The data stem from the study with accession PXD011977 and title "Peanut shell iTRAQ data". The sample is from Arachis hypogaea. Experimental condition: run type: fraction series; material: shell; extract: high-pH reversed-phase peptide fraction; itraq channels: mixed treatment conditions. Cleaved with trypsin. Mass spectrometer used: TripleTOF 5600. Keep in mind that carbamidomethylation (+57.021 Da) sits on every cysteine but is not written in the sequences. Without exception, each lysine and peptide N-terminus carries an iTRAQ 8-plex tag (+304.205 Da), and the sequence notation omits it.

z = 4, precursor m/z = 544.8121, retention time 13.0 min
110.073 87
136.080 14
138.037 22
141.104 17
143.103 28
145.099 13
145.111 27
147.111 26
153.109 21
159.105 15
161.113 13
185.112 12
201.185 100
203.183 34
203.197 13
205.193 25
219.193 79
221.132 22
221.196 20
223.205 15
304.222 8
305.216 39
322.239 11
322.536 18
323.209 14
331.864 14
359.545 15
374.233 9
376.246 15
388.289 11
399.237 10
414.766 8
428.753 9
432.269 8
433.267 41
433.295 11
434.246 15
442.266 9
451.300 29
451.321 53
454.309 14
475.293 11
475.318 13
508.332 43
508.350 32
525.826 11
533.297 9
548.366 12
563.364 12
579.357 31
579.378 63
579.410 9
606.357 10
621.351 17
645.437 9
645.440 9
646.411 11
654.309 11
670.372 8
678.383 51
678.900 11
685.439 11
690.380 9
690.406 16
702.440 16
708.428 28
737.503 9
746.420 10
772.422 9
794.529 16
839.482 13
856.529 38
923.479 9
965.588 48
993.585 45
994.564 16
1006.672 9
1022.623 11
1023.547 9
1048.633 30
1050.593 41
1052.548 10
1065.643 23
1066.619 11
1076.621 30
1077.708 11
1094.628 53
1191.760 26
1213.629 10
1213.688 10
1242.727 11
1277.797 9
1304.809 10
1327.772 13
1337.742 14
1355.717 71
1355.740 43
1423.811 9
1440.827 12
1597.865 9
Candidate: QLRPGHTFNIEAGK
Estimated confidence: firm
Modifications: only the fixed ones
Formula: C83[13C]14H158N28[15N]2O26
Share of listed intensity explained: 34%
Order not fixed by the main ion series: L2-R3, P4-G5
Peak identities: imm. H (110.073), b6+++ (331.864), b1 (433.267), y1 (451.321), y2 (508.332), b11+++ (533.297), y3 (579.378), b8++ (621.351), b9++ (678.383), b3-NH3 (685.439), y4-H2O (690.406), b3 (702.440), y4 (708.428), b5 (856.529), a6 (965.588), b6 (993.585), b7-H2O (1076.621), b7 (1094.628), b9-H2O (1337.742), b9 (1355.740), b11 (1597.865)